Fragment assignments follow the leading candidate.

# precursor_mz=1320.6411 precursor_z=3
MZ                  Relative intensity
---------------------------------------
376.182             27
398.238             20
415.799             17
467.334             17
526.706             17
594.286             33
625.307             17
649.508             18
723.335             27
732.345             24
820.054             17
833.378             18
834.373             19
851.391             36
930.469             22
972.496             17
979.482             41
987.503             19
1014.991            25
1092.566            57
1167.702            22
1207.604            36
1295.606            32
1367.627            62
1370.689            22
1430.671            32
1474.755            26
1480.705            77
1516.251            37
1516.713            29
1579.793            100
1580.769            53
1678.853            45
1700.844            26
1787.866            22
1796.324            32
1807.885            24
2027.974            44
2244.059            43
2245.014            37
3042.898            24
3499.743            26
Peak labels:
  376.182 y4
  594.286 y6
  723.335 y7
  851.391 y8
  979.482 y9
  1092.566 y10
  1207.604 y11
  1367.627 y12
  1480.705 y13
  1579.793 y14
  1678.853 y15
  1807.885 y16
  2027.974 y18
  2244.059 y20
  1295.606 y23++
  1430.671 y26++
  1796.324 y35++
  930.469 b11
  987.503 b12
  1370.689 b16
  833.378 y8-H2O
  834.373 y8-NH3
  732.345 y13-NH3++
Top hit: VGVIGAGTM(ox)GAGIAQAFAQTDGYEVVLC(cam)DIKQEFADGGK (confidence 0.99)
PTMs: oxidation on M9 and carbamidomethylation on C28 | Monoisotopic mass: 3958.9081 Da | Source protein: 3-hydroxybutyryl-CoA dehydrogenase (HMP0721_1665, E6MHW0) | Position in protein: 3-41 | Taxon: Pseudoramibacter alactolyticus | Measured neutral mass: 3958.901 Da | Order taken from the database: V1-I4, G5-A11, A14-A16, F17-Q19, T20-D21, G22-Y23, F34-A35, D36-K39

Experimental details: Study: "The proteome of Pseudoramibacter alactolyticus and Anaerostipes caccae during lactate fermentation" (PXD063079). Organisms in this study: Anaerostipes caccae and Pseudoramibacter alactolyticus. Sample conditions: material: cells; time: mid-exponential phase. Digest: trypsin. The mass spectrometer used was Q Exactive, with HCD as the fragmentation method.